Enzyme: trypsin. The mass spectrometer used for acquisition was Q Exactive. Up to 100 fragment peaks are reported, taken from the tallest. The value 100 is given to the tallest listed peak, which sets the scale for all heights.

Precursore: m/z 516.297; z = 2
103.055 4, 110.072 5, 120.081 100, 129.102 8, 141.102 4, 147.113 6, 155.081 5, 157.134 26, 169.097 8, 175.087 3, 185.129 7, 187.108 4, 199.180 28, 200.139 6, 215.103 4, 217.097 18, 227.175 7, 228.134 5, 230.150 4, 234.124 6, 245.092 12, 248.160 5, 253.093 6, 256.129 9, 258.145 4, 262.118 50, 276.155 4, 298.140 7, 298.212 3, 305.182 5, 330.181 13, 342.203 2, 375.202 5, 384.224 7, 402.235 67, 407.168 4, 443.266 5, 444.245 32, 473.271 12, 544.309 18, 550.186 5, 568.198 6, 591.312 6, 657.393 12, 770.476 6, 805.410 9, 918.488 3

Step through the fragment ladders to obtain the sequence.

With m/z 516.297 and charge 2+, the precursor has a neutral mass of 1030.579 Da.

With water plus a proton (19.018) as the starting point, the y ladder from the C-terminus reads:
y1 147.113: +128.095 = K
y2 248.160: +101.047 = T
y3 305.182: +57.022 = G
y4 402.235: +97.053 = P
y5 473.271: +71.036 = A
y6 544.309: +71.038 = A
y7 657.393: +113.084 = L/I
y8 770.476: +113.083 = L/I
Last y -> MH+ (whole peptide): 261.11 = a gap that fits F + N (order open)

b fragments, read from the N-terminus, starting with one proton (1.007):
b2 262.118: +261.111 = a gap that fits F + N (order open)
b3 375.202: +113.084 = L/I

Putting the steps together: [261.111]LLAAPGTK. This is not a full sequence. L is written for L/I.

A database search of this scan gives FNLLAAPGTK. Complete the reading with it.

FN accounts for the 261.111 gap (calc. 261.111).
The peptide's calculated mass is 1030.581 Da.

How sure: confident
Fragment annotation: immonium F (120.081), y1-H2O (129.102), int. AP-CO (141.102), y1 (147.113), int. PG (155.081), int. LA-CO (157.134), int. AP (169.097), int. LA (185.129), int. LL-CO (199.180), int. LL (227.175), y5-H2O(2+) (228.134), y2-H2O (230.150), a2 (234.124), b2-NH3 (245.092), y2 (248.160), int. PGT (256.129), b2 (262.118), int. LLA (298.212), y3 (305.182), b3 (375.202), y4-H2O (384.224), y4 (402.235), y5 (473.271), y6 (544.309), y7 (657.393), y8 (770.476)